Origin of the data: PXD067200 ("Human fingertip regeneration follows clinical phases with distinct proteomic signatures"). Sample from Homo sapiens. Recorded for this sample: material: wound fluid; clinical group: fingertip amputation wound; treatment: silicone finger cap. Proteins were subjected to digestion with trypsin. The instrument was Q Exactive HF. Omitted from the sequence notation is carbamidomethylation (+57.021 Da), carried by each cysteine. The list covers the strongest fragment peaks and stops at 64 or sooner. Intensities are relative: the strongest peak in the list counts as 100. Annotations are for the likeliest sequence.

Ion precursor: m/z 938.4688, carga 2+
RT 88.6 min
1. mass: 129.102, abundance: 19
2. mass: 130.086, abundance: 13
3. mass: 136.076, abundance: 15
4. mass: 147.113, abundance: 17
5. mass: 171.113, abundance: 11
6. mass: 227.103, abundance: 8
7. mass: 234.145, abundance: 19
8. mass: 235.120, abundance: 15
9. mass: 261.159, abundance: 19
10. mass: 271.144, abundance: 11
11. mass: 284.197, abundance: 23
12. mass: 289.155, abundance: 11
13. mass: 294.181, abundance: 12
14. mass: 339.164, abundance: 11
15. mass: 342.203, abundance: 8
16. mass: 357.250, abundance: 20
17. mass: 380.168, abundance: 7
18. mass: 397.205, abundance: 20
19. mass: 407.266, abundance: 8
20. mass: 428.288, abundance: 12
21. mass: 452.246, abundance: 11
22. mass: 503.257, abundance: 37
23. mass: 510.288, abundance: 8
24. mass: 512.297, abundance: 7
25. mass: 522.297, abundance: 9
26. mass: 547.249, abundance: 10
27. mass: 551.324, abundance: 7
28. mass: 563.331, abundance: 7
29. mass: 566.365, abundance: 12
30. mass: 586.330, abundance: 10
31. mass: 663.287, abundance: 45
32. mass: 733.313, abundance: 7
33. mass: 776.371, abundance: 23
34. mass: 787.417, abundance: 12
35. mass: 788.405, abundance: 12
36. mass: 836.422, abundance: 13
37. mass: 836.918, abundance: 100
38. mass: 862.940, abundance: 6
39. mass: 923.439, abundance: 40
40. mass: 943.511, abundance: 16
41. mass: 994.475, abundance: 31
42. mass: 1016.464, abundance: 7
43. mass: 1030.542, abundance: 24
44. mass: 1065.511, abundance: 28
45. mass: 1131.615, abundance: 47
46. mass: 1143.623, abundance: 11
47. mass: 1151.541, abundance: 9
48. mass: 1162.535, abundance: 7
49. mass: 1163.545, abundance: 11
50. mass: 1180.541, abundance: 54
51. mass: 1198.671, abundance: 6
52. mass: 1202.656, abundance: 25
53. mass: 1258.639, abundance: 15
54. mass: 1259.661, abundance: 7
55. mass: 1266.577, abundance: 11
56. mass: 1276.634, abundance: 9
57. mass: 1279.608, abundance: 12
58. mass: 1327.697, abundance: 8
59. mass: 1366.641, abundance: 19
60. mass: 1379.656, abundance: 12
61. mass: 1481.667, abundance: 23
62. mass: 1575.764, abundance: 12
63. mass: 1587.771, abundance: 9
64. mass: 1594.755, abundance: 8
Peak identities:
129.10 → y1-H2O
130.09 → y1-NH3
147.11 → y1
261.16 → a2
271.14 → b2-H2O
289.16 → b2
357.25 → y3
428.29 → y4
547.25 → b5
733.31 → b7
787.42 → y7
943.51 → y9
1030.54 → y10
1143.62 → y11
1258.64 → y12
1587.77 → y16
Proposed peptides:
1. [+42.0106]-VFSNGADLSGVTEEAPLK, 0.85
Calculated monoisotopic mass: 1874.9262 Da
Protein match: Alpha-1-antitrypsin (SERPINA1, P01009)
Position in protein: 335-352
Protein's organism: Homo sapiens